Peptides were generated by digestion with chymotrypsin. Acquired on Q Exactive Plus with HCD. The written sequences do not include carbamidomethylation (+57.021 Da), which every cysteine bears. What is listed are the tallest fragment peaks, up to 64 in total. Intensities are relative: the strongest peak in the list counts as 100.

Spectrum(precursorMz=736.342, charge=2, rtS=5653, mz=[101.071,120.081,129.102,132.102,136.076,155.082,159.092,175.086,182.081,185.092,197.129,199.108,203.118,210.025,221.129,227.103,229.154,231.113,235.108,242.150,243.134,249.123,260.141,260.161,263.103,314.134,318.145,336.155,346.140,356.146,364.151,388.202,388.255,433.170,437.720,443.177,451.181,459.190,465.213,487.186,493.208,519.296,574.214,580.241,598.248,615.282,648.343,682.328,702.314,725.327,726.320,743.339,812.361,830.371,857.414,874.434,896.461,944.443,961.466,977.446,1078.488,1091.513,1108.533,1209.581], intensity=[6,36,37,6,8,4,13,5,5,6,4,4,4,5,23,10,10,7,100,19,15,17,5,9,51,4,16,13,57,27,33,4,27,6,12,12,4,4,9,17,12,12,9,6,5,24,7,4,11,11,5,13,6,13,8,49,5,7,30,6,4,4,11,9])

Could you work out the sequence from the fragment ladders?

The precursor ion (m/z 736.342, charge 2+) has a neutral mass of 1470.669 Da.

From a start of water plus a proton (19.018), the y ions read from the C-terminal end:
y1 132.102: +113.084 = L/I
y2 260.161: +128.059 = Q
y3 388.255: +128.094 = K
y4 519.296: +131.041 = M
y5 648.343: +129.047 = E
y7 874.434: +226.091 = maybe E + P; order not shown
y8 961.466: +87.032 = S
y9 1108.533: +147.067 = F
y10 1209.581: +101.048 = T
What is left from the last y ion to MH+: 262.10 = maybe D + F, or M + M; order not shown

The b ions, taken from the N-terminus, build up from a proton (1.007):
b2 263.103: +262.096 = maybe D + F, or M + M; order not shown
b3 364.151: +101.048 = T
b5 598.248: +234.097 = maybe A + Y, or F + S, or H + P; order not shown

Partial sequence: {262.096}TFS{226.091}EMKQL. Read L as L or I.

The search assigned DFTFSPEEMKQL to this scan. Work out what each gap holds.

DF accounts for the 262.096 gap (calc. 262.095).
PE accounts for the 226.091 gap (calc. 226.095).
The whole peptide comes to 1470.670 Da, against 1470.669 measured.

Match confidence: 0.99
Fragment annotation:
Q immonium: 101.07
F immonium: 120.08
y1: 132.10
int. SP: 185.09
int. PE-CO: 199.11
int. FT-CO: 221.13
int. PE: 227.10
int. FT-H2O: 231.11
a2: 235.11
y2-H2O: 242.15
y2-NH3: 243.13
int. FT: 249.12
int. MK: 260.14
y2: 260.16
b2: 263.10
int. SPE: 314.13
a3: 336.16
b3-H2O: 346.14
int. PEE: 356.15
b3: 364.15
int. MKQ: 388.20
y3: 388.26
y7++: 437.72
int. SPEE: 443.18
int. PEEM: 487.19
b4-H2O: 493.21
y4: 519.30
b5-H2O: 580.24
b5: 598.25
int. PEEMK: 615.28
y5: 648.34
int. PEEMKQ: 743.34
y7-NH3: 857.41
y7: 874.43
y8-NH3: 944.44
y8: 961.47
y9-NH3: 1091.51
y9: 1108.53
y10: 1209.58